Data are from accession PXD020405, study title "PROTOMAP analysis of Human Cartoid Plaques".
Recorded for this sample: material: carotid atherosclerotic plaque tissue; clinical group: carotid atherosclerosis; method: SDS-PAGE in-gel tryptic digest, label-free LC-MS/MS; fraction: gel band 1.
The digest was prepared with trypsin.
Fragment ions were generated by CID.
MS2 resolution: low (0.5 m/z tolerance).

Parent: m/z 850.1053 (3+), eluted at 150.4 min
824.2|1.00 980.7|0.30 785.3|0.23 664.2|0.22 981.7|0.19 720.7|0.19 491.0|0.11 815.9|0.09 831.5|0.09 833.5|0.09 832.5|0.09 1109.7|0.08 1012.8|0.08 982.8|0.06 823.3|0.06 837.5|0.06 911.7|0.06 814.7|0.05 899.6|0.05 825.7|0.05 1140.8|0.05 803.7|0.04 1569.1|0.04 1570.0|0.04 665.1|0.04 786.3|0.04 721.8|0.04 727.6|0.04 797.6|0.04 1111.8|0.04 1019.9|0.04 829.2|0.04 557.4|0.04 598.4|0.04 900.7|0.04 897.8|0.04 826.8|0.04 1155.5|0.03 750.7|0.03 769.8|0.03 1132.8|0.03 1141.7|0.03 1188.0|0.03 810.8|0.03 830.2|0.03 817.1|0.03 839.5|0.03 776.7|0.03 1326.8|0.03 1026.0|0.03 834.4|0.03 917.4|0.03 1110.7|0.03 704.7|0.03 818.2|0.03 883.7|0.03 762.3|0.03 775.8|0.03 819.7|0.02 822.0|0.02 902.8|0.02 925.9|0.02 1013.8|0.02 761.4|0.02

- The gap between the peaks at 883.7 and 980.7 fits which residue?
  Spacing 97.0 -> proline (P), residue mass 97.1.

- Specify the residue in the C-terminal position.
  Arginine (R)

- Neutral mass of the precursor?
  The value is 2547.294 Da, the product of (m/z − 1.00728) and 3.

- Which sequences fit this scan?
  1) VPGDQTSTIIQE(cam)LEPGVEYFIR, 85%

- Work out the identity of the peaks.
  y8 (980.7), b14²⁺ (785.3), b12²⁺ (664.2), y8 13C (981.7), b13²⁺ (720.7), y8²⁺ (491.0), b15²⁺ (833.5), y9 (1109.7), b10 (1012.8), b17²⁺ (911.7), b9 (899.6), y13²⁺ (825.7), b11 (1140.8), b14 (1569.1), b14 13C (1570.0), y5 (727.6), b9 13C (900.7), b11 13C (1141.7), b12 (1326.8), y9 13C (1110.7), y7 (883.7), b10 13C (1013.8)

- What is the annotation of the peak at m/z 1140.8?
  The signal at m/z 1140.8 corresponds to b11, namely the first 11 residues (VPGDQTSTIIQ), charge 1+.

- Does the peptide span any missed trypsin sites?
  Missed cleavages: none.

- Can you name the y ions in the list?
  y5, y7, y8, y9 and y13.